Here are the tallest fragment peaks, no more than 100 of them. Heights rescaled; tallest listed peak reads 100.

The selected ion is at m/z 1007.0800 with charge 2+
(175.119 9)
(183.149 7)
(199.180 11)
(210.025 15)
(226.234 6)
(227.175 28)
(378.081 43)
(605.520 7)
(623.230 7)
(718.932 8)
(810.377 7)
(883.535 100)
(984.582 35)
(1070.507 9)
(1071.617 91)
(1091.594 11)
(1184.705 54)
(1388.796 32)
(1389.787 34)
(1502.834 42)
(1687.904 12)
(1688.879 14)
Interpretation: LIVGQNGFLSTPALSNLIR
Reliability: high, 99%
Lower-ranked matches: n/a
Mods: none; Chemical formula: C91H153N25O26; Mass error: +1.8 ppm; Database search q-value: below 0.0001; Protein: phosphoglucomutase (alpha-D-glucose-1,6-bisphosphate-dependent) (pgm-1, Q21742); Species: Caenorhabditis elegans; Neutral mass: 2012.145 Da; Order not shown by the fragments: G4-Q5, G7-F8, P12-I18
Annotated peaks: 883.54 is y8, 1071.62 is y10, 1184.71 is y11, 1502.83 is y14, 984.58 is y9, 1388.80 is y13, 227.18 is b2, 1687.90 is y16, 199.18 is a2, 175.12 is y1

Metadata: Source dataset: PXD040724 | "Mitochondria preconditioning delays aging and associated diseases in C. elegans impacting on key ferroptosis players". The sample under study is from Caenorhabditis elegans. Protein cleavage by trypsin. Instrument for these spectra: Q Exactive.